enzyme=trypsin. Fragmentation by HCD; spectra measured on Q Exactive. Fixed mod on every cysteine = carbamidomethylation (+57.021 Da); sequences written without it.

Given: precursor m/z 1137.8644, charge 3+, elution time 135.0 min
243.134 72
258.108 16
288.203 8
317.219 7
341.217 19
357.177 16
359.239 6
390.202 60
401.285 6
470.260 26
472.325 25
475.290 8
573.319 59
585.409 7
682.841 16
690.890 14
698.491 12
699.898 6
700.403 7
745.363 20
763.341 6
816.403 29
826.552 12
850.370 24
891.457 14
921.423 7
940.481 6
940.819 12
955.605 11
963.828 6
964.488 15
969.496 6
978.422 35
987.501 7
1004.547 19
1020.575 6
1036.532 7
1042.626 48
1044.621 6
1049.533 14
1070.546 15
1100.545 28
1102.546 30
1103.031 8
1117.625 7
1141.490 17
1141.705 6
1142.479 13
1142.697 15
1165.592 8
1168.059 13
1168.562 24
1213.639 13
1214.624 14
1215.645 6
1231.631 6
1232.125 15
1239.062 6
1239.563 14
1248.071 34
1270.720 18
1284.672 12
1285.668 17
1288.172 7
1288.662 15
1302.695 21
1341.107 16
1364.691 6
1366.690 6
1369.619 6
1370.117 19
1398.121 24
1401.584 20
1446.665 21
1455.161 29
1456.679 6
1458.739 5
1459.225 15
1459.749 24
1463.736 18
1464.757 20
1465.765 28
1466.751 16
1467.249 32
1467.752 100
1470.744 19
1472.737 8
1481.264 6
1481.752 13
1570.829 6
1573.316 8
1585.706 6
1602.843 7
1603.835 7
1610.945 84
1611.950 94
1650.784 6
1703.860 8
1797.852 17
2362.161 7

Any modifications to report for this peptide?
No reportable modification.

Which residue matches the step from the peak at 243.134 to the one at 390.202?
The gap is 147.068, which matches phenylalanine (F), residue mass 147.068.

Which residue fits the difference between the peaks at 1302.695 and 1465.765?
The gap is 163.070, which matches tyrosine (Y), residue mass 163.063.

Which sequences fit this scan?
LEFINGGWCMNDEAATHYNAIIDQMTVGLK
Reliability: very strong

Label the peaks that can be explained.
y3 +GLK (317.219), y8 (891.457), y9 +I (1004.547), y10 +I (1117.625), y12 +NA (1302.695), y13 +Y (1465.765), y14 +H (1602.843), y15 +T (1703.860), y20++ (1102.546), y21++ +M (1168.059), y22++ +C (1248.071), y23++ +W (1341.107), y24++ +G (1369.619), y25++ +G (1398.121), y26++ +N (1455.161), b2 +LE (243.134), b3 +F (390.202), y9-NH3 (987.501), y12-NH3 (1285.668), y22-H2O++ (1239.062), y22-NH3++ (1239.563), int(IDQ) (357.177), int(IIDQ) (470.260), y21++ isotope (1168.562), y24++ isotope (1370.117), y14 isotope (1603.835)

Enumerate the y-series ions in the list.
y3, y8, y9, y10, y12, y13, y14, y15, y20, y21, y22, y23, y24, y25 and y26.

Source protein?
Alpha-mannosidase (NEMVEDRAFT_v1g244860, A7SFA1), residues 125 to 154.